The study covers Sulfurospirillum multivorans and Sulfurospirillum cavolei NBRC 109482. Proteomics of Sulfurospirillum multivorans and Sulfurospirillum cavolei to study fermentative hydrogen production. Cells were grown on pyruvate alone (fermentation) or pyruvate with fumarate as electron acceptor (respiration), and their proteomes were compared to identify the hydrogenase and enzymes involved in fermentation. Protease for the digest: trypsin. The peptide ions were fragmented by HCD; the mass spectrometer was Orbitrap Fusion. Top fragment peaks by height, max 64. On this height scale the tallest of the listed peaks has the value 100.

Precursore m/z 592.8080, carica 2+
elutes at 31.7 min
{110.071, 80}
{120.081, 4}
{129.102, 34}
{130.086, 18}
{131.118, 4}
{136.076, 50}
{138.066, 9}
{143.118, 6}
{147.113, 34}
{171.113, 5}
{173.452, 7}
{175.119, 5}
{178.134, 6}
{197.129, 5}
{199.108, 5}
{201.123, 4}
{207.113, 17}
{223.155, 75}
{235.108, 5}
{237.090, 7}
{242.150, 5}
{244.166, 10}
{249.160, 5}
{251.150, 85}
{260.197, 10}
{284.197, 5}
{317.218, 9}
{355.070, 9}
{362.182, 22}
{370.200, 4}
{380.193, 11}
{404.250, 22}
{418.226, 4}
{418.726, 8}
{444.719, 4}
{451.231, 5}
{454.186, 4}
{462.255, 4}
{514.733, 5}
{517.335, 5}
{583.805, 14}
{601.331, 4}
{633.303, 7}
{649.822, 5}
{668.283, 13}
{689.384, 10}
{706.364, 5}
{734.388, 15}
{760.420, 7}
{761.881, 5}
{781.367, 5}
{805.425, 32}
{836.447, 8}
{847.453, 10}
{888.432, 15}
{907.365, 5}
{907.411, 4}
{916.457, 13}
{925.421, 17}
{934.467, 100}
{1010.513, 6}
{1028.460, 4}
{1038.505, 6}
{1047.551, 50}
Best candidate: HLEAGC[+57.0215]ISGLK [0.99]
Elemental formula: C50H85N15O16S
Precursor error: -0.4 ppm
Explained intensity: 72%
Measured neutral mass: 1183.601 Da
Order not fixed by the main ion series: G5-C6
Matched peaks: y1 (147.113), y2 (260.197), y3 (317.218), y4 (404.250), y5 (517.335), y7 (734.388), y8 (805.425), y9 (934.467), y10 (1047.551), b2 (251.150), b3 (380.193), b4 (451.231), b6 (668.283), b7 (781.367), b9 (925.421), b10 (1038.505), y1-H2O (129.102), y1-NH3 (130.086), y9-H2O (916.457), b3-H2O (362.182), b9-H2O (907.411), a2 (223.155), a10 (1010.513), precursor-H2O 2+ (583.805), internal GL-CO (143.118), internal GL (171.113), internal IS (201.123), immonium H (110.071)